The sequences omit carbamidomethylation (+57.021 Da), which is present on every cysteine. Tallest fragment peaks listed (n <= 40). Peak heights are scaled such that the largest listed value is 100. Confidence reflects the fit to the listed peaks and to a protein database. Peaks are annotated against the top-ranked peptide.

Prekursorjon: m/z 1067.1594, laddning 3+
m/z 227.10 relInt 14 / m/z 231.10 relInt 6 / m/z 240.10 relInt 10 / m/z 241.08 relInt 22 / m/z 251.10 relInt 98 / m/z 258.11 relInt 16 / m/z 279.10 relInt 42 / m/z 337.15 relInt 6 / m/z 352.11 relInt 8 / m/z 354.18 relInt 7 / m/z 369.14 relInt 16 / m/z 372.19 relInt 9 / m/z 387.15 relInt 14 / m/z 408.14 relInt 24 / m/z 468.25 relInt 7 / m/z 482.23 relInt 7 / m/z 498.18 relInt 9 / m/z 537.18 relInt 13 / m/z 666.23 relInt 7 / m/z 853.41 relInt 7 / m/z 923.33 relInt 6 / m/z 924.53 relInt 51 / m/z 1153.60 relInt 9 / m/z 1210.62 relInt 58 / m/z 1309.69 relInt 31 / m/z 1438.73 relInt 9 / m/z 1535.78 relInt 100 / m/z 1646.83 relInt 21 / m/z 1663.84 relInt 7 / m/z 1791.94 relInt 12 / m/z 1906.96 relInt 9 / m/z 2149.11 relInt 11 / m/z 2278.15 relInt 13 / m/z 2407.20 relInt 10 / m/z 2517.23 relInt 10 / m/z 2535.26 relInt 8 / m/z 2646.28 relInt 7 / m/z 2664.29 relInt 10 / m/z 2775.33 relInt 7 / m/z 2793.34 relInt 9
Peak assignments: 468.25: y(4), 924.53: y(8), 1153.60: y(11), 1210.62: y(12), 1309.69: y(13), 1438.73: y(14), 1535.78: y(15), 1663.84: y(16), 1791.94: y(17), 1906.96: y(18), 279.10: b(2), 408.14: b(3), 537.18: b(4), 666.23: b(5), 923.33: b(7), 1646.83: y(16)-NH3, 2517.23: y(23)-NH3, 2646.28: y(24)-NH3, 2775.33: y(25)-NH3, 251.10: a(2), 227.10: internal-PE, 240.10: internal-EQ-H2O, 258.11: internal-EQ, 369.14: internal-EEQ-H2O, 372.19: internal-QDK, 387.15: internal-EEQ
Candidate: DYEEEQEEIQDKQPEVGGGDARKTKGTY, very strong
Modified residues: none
Elemental formula: C134H207N37O54
Precursor mass error: -0.8 ppm
Protein match: Spliceosome RNA helicase DDX39B homolog (hel-1, Q18212)

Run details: Source organism: Caenorhabditis elegans. Recorded for this sample: strain: syp-4::ha(ie29); gfp::cosa-1(meIs8); genotype: HA-tagged SYP-4, GFP-tagged COSA-1; material: meiotic nuclei from germline; time: young adult (48 hours after L1); medium: peptone-enriched nematode growth medium with E. coli OP50; treatment: bait: anti-HA antibody (SYP-4::HA); extract: anti-HA immunoprecipitation, in-gel digestion. The digesting enzyme was chymotrypsin.